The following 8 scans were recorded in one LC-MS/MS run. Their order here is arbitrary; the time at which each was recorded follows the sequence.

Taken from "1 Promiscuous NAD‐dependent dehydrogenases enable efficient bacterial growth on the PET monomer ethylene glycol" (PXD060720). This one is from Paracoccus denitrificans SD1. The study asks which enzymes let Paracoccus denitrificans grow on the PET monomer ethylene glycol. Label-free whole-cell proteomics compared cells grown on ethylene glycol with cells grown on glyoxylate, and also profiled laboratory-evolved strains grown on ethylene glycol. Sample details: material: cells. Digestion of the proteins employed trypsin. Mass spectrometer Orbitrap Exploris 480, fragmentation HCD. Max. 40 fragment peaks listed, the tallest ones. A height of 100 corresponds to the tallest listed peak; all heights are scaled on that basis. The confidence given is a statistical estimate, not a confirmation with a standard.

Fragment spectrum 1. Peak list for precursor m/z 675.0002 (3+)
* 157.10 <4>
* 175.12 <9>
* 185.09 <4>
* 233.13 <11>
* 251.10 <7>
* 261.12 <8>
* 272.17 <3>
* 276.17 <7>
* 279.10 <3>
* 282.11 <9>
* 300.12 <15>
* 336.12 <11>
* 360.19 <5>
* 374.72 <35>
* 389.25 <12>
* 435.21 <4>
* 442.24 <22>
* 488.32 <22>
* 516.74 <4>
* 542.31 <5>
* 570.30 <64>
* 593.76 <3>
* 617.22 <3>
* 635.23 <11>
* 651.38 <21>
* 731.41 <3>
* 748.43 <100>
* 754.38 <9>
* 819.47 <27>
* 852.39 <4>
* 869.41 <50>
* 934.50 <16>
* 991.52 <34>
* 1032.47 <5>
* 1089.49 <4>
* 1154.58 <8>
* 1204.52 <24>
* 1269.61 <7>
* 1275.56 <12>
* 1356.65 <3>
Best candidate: GRVEQPSDYGDAPYVITR
Confidence in the match: 0.99
Labelled peaks:
* 157.10 <4> internal PS-CO
* 175.12 <9> y1
* 185.09 <4> internal PS
* 233.13 <11> internal PY-CO
* 251.10 <7> internal DY-CO
* 261.12 <8> internal PY
* 272.17 <3> unassigned
* 276.17 <7> y2
* 279.10 <3> internal DY
* 282.11 <9> internal PSD-H2O
* 300.12 <15> internal PSD
* 336.12 <11> internal DYG
* 360.19 <5> internal PYV
* 374.72 <35> y6 2+
* 389.25 <12> y3
* 435.21 <4> b8 2+
* 442.24 <22> b4
* 488.32 <22> y4
* 516.74 <4> b9 2+
* 542.31 <5> a5
* 570.30 <64> b5
* 593.76 <3> b11-H2O 2+
* 617.22 <3> unassigned
* 635.23 <11> internal PSDYGD
* 651.38 <21> y5
* 731.41 <3> y6-NH3
* 748.43 <100> y6
* 754.38 <9> b7
* 819.47 <27> y7
* 852.39 <4> unassigned
* 869.41 <50> b8
* 934.50 <16> y8
* 991.52 <34> y9
* 1032.47 <5> b9
* 1089.49 <4> b10
* 1154.58 <8> y10
* 1204.52 <24> b11
* 1269.61 <7> y11
* 1275.56 <12> b12
* 1356.65 <3> y12
Recorded at 43.8 min

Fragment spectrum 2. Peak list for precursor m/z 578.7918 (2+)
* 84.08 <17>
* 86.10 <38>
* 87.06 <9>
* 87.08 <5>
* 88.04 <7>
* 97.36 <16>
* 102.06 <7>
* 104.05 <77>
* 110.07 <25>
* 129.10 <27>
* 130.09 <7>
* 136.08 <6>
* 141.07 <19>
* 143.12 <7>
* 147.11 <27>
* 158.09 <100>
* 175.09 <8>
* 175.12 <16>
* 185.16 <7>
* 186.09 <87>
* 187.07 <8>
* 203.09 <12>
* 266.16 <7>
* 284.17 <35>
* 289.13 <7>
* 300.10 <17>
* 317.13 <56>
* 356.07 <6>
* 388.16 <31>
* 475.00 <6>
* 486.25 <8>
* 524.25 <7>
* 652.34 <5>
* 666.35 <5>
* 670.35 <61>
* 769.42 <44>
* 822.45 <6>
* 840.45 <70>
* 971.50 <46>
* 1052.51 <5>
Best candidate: NAMAVGSLEHK
Confidence in the match: 0.99
Labelled peaks:
* 84.08 <17> immonium K-NH3
* 86.10 <38> immonium L/I
* 87.06 <9> a1
* 87.08 <5> unassigned
* 88.04 <7> unassigned
* 97.36 <16> unassigned
* 102.06 <7> immonium E
* 104.05 <77> immonium M
* 110.07 <25> immonium H
* 129.10 <27> y1-H2O
* 130.09 <7> y1-NH3
* 136.08 <6> unassigned
* 141.07 <19> unassigned
* 143.12 <7> unassigned
* 147.11 <27> y1
* 158.09 <100> a2
* 175.09 <8> internal AM-CO
* 175.12 <16> unassigned
* 185.16 <7> unassigned
* 186.09 <87> b2
* 187.07 <8> unassigned
* 203.09 <12> internal AM
* 266.16 <7> y2-H2O
* 284.17 <35> y2
* 289.13 <7> a3
* 300.10 <17> b3-NH3
* 317.13 <56> b3
* 356.07 <6> unassigned
* 388.16 <31> b4
* 475.00 <6> unassigned
* 486.25 <8> y9 2+
* 524.25 <7> unassigned
* 652.34 <5> y6-H2O
* 666.35 <5> unassigned
* 670.35 <61> y6
* 769.42 <44> y7
* 822.45 <6> y8-H2O
* 840.45 <70> y8
* 971.50 <46> y9
* 1052.51 <5> unassigned
Recorded at 23.2 min

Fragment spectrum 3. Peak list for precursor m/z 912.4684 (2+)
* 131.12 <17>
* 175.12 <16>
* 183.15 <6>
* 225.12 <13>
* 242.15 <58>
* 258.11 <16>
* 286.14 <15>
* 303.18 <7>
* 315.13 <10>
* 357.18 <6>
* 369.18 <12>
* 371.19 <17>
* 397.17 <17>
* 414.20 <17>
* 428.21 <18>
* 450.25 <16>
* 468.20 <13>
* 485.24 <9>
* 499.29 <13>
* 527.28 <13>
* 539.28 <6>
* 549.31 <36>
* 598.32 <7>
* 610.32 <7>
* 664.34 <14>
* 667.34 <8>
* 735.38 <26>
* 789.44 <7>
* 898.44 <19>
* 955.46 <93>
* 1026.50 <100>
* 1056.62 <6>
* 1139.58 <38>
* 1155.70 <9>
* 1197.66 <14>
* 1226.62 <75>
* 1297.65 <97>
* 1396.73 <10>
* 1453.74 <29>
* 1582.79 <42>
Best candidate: IQEGVASLAGYADVFQR
Confidence in the match: 0.99
Labelled peaks:
* 131.12 <17> unassigned
* 175.12 <16> y1
* 183.15 <6> unassigned
* 225.12 <13> b2-NH3
* 242.15 <58> b2
* 258.11 <16> internal QE
* 286.14 <15> internal EGV
* 303.18 <7> y2
* 315.13 <10> internal QEG
* 357.18 <6> internal EGVA
* 369.18 <12> unassigned
* 371.19 <17> b3
* 397.17 <17> unassigned
* 414.20 <17> internal QEGV
* 428.21 <18> b4
* 450.25 <16> y3
* 468.20 <13> unassigned
* 485.24 <9> unassigned
* 499.29 <13> unassigned
* 527.28 <13> b5
* 539.28 <6> unassigned
* 549.31 <36> y4
* 598.32 <7> b6
* 610.32 <7> unassigned
* 664.34 <14> y5
* 667.34 <8> b7-H2O
* 735.38 <26> y6
* 789.44 <7> unassigned
* 898.44 <19> y7
* 955.46 <93> y8
* 1026.50 <100> y9
* 1056.62 <6> unassigned
* 1139.58 <38> y10
* 1155.70 <9> unassigned
* 1197.66 <14> unassigned
* 1226.62 <75> y11
* 1297.65 <97> y12
* 1396.73 <10> y13
* 1453.74 <29> y14
* 1582.79 <42> y15
Recorded at 83.0 min

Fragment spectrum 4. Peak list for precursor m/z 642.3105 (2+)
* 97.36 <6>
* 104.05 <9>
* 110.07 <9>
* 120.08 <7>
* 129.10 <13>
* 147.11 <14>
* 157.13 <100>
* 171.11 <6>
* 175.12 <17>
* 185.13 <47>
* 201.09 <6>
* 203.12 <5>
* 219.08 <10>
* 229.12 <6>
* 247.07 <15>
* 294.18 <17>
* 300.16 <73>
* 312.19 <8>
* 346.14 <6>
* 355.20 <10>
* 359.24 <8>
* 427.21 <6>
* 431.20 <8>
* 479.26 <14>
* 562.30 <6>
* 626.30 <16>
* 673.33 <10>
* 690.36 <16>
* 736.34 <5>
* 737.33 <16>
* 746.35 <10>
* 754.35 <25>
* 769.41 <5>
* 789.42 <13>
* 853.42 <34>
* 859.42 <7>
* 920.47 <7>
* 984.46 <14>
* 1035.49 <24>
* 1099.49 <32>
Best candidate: ALDMVQM(ox)GQFK
Confidence in the match: 0.99
Labelled peaks:
* 97.36 <6> unassigned
* 104.05 <9> immonium M
* 110.07 <9> unassigned
* 120.08 <7> immonium F
* 129.10 <13> y1-H2O
* 147.11 <14> y1
* 157.13 <100> a2
* 171.11 <6> unassigned
* 175.12 <17> unassigned
* 185.13 <47> b2
* 201.09 <6> unassigned
* 203.12 <5> unassigned
* 219.08 <10> internal DM-CO
* 229.12 <6> internal LD
* 247.07 <15> internal DM
* 294.18 <17> y2
* 300.16 <73> b3
* 312.19 <8> unassigned
* 346.14 <6> internal DMV
* 355.20 <10> unassigned
* 359.24 <8> unassigned
* 427.21 <6> y7 2+
* 431.20 <8> b4
* 479.26 <14> y4
* 562.30 <6> y5-CH4SO
* 626.30 <16> y5
* 673.33 <10> unassigned
* 690.36 <16> y6-CH4SO
* 736.34 <5> unassigned
* 737.33 <16> y6-NH3
* 746.35 <10> unassigned
* 754.35 <25> y6
* 769.41 <5> unassigned
* 789.42 <13> y7-CH4SO
* 853.42 <34> y7
* 859.42 <7> unassigned
* 920.47 <7> y8-CH4SO
* 984.46 <14> y8
* 1035.49 <24> y9-CH4SO
* 1099.49 <32> y9
Recorded at 42.8 min

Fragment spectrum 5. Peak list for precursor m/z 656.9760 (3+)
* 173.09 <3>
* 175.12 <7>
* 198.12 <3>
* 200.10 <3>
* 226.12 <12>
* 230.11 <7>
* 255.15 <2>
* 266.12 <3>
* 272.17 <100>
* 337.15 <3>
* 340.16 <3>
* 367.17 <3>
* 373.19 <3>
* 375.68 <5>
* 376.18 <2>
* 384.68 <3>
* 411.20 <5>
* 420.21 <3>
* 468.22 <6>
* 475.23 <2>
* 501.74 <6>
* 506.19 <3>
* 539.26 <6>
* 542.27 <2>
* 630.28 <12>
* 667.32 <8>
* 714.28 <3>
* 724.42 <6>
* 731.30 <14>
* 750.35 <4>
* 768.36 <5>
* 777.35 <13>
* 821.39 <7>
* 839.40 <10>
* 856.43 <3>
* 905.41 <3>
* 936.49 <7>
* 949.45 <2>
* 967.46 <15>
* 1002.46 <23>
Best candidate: TTHQAQTAQPQFGDADPR
Confidence in the match: 0.99
Labelled peaks:
* 173.09 <3> internal TA
* 175.12 <7> y1
* 198.12 <3> internal QP-CO
* 200.10 <3> internal QA
* 226.12 <12> internal QP
* 230.11 <7> internal QT
* 255.15 <2> y2-NH3
* 266.12 <3> internal HQ
* 272.17 <100> y2
* 337.15 <3> unassigned
* 340.16 <3> b3
* 367.17 <3> internal THQ
* 373.19 <3> internal PQF
* 375.68 <5> b7-H2O 2+
* 376.18 <2> b7-NH3 2+
* 384.68 <3> b7 2+
* 411.20 <5> b8-H2O 2+
* 420.21 <3> b8 2+
* 468.22 <6> b4
* 475.23 <2> b9-H2O 2+
* 501.74 <6> y9 2+
* 506.19 <3> unassigned
* 539.26 <6> b5
* 542.27 <2> unassigned
* 630.28 <12> y6
* 667.32 <8> b6
* 714.28 <3> unassigned
* 724.42 <6> unassigned
* 731.30 <14> unassigned
* 750.35 <4> b7-H2O
* 768.36 <5> b7
* 777.35 <13> y7
* 821.39 <7> b8-H2O
* 839.40 <10> b8
* 856.43 <3> unassigned
* 905.41 <3> y8
* 936.49 <7> unassigned
* 949.45 <2> b9-H2O
* 967.46 <15> b9
* 1002.46 <23> y9
Recorded at 22.0 min

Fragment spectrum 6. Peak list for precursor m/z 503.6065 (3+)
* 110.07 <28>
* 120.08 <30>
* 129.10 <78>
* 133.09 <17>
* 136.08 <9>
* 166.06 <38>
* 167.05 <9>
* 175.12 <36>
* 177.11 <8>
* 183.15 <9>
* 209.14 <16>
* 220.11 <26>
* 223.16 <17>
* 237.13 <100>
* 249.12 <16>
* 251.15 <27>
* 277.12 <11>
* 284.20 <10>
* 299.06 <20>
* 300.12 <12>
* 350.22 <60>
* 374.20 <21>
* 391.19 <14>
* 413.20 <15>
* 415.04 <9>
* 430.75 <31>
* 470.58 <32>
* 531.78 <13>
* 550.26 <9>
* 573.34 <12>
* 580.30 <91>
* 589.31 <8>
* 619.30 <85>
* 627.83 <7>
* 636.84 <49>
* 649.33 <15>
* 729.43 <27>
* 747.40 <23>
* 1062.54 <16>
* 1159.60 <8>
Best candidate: VHLPSDLKDLTDR
Confidence in the match: 0.99
Labelled peaks:
* 110.07 <28> immonium H
* 120.08 <30> unassigned
* 129.10 <78> unassigned
* 133.09 <17> unassigned
* 136.08 <9> unassigned
* 166.06 <38> unassigned
* 167.05 <9> unassigned
* 175.12 <36> y1
* 177.11 <8> unassigned
* 183.15 <9> unassigned
* 209.14 <16> a2
* 220.11 <26> unassigned
* 223.16 <17> internal HL-CO
* 237.13 <100> b2
* 249.12 <16> unassigned
* 251.15 <27> internal HL
* 277.12 <11> unassigned
* 284.20 <10> unassigned
* 299.06 <20> unassigned
* 300.12 <12> internal PSD
* 350.22 <60> b3
* 374.20 <21> y6 2+
* 391.19 <14> y3
* 413.20 <15> internal LPSD
* 415.04 <9> unassigned
* 430.75 <31> y7 2+
* 470.58 <32> y12 3+
* 531.78 <13> y9 2+
* 550.26 <9> unassigned
* 573.34 <12> unassigned
* 580.30 <91> y10 2+
* 589.31 <8> unassigned
* 619.30 <85> y5
* 627.83 <7> y11-H2O 2+
* 636.84 <49> y11 2+
* 649.33 <15> b6
* 729.43 <27> unassigned
* 747.40 <23> y6
* 1062.54 <16> y9
* 1159.60 <8> y10
Recorded at 52.2 min

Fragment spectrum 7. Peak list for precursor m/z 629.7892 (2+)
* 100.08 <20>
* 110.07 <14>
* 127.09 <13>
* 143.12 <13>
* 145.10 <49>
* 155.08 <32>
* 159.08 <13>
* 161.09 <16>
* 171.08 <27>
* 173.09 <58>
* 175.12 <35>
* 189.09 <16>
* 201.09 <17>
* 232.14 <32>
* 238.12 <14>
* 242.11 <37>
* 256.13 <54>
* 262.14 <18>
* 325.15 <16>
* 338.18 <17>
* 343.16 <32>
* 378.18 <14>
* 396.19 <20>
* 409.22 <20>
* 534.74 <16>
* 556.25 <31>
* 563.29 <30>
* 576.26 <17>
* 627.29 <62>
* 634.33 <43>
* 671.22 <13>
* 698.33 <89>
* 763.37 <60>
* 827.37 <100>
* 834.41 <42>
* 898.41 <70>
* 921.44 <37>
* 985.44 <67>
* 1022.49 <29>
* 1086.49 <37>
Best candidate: ATTSAEAAM(ox)AYR
Confidence in the match: 0.99
Labelled peaks:
* 100.08 <20> unassigned
* 110.07 <14> unassigned
* 127.09 <13> unassigned
* 143.12 <13> unassigned
* 145.10 <49> a2
* 155.08 <32> b2-H2O
* 159.08 <13> internal SA
* 161.09 <16> internal TS-CO
* 171.08 <27> internal TS-H2O
* 173.09 <58> b2
* 175.12 <35> y1
* 189.09 <16> internal TS
* 201.09 <17> internal AE
* 232.14 <32> unassigned
* 238.12 <14> unassigned
* 242.11 <37> unassigned
* 256.13 <54> b3-H2O
* 262.14 <18> unassigned
* 325.15 <16> unassigned
* 338.18 <17> y2
* 343.16 <32> b4-H2O
* 378.18 <14> unassigned
* 396.19 <20> unassigned
* 409.22 <20> y3
* 534.74 <16> y10-H2O 2+
* 556.25 <31> y4
* 563.29 <30> y5-CH4SO
* 576.26 <17> unassigned
* 627.29 <62> y5
* 634.33 <43> y6-CH4SO
* 671.22 <13> unassigned
* 698.33 <89> y6
* 763.37 <60> y7-CH4SO
* 827.37 <100> y7
* 834.41 <42> y8-CH4SO
* 898.41 <70> y8
* 921.44 <37> y9-CH4SO
* 985.44 <67> y9
* 1022.49 <29> y10-CH4SO
* 1086.49 <37> y10
Recorded at 16.7 min

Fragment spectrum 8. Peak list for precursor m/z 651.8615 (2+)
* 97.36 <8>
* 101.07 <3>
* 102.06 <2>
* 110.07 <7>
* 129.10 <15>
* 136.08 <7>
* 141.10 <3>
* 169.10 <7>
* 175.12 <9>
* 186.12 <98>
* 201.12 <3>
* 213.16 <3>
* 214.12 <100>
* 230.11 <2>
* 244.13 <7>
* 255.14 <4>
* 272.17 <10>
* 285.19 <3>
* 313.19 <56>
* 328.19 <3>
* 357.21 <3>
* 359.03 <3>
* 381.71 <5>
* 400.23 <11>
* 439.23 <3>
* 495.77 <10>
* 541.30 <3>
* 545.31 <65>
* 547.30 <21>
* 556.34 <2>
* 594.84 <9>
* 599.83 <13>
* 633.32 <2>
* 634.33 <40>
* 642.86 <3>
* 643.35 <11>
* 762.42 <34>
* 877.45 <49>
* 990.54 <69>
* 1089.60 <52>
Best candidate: NVVIDKSFGAPR
Confidence in the match: 0.99
Labelled peaks:
* 97.36 <8> unassigned
* 101.07 <3> unassigned
* 102.06 <2> unassigned
* 110.07 <7> unassigned
* 129.10 <15> unassigned
* 136.08 <7> unassigned
* 141.10 <3> internal AP-CO
* 169.10 <7> internal AP
* 175.12 <9> y1
* 186.12 <98> a2
* 201.12 <3> unassigned
* 213.16 <3> internal VI
* 214.12 <100> b2
* 230.11 <2> unassigned
* 244.13 <7> internal DK
* 255.14 <4> y2-NH3
* 272.17 <10> y2
* 285.19 <3> a3
* 313.19 <56> b3
* 328.19 <3> internal VID
* 357.21 <3> internal IDK
* 359.03 <3> unassigned
* 381.71 <5> y7 2+
* 400.23 <11> y4
* 439.23 <3> y8 2+
* 495.77 <10> y9 2+
* 541.30 <3> b5
* 545.31 <65> y10 2+
* 547.30 <21> y5
* 556.34 <2> unassigned
* 594.84 <9> y11 2+
* 599.83 <13> unassigned
* 633.32 <2> unassigned
* 634.33 <40> y6
* 642.86 <3> precursor-H2O 2+
* 643.35 <11> precursor-NH3 2+
* 762.42 <34> y7
* 877.45 <49> y8
* 990.54 <69> y9
* 1089.60 <52> y10
Recorded at 33.9 min